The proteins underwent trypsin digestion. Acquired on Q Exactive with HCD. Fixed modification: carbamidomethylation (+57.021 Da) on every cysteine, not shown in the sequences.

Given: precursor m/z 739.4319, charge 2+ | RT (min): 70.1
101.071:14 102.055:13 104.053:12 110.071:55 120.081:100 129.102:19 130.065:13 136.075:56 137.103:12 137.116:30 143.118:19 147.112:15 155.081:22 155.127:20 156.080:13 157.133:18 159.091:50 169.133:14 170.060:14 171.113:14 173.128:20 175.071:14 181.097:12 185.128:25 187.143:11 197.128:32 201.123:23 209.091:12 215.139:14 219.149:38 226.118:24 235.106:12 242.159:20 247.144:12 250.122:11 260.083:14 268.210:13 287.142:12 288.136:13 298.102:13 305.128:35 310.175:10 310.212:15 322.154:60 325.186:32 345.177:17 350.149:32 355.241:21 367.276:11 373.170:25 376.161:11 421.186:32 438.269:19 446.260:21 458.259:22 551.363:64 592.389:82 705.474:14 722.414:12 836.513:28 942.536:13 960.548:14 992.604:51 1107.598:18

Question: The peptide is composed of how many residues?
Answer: The peptide has 14 residues.

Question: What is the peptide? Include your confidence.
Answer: LSDGIGVMLPQVLK(+8)
How sure: 0.99

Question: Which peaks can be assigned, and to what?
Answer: 592.389 [y(5)], 992.604 [y(9)], 137.116 [y(1)-H2O], 836.513 [y(7)], 373.170 [b(4)], 201.123 [b(2)], 155.127 [y(1)], 173.128 [a(2)], 345.177 [a(4)], 705.474 [y(6)], 101.071 [immonium Q], 268.210 [y(2)], 104.053 [immonium M], 367.276 [y(3)]

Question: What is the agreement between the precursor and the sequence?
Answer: Calculation gives m/z 739.4305, hence an error of +1.8 ppm.

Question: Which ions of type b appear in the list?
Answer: b2 and b4.

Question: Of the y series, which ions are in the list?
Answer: y1, y2, y3, y5, y6, y7 and y9.

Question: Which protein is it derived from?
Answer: DNA mismatch repair protein Msh6 (MSH6, P52701), residues 647 to 660.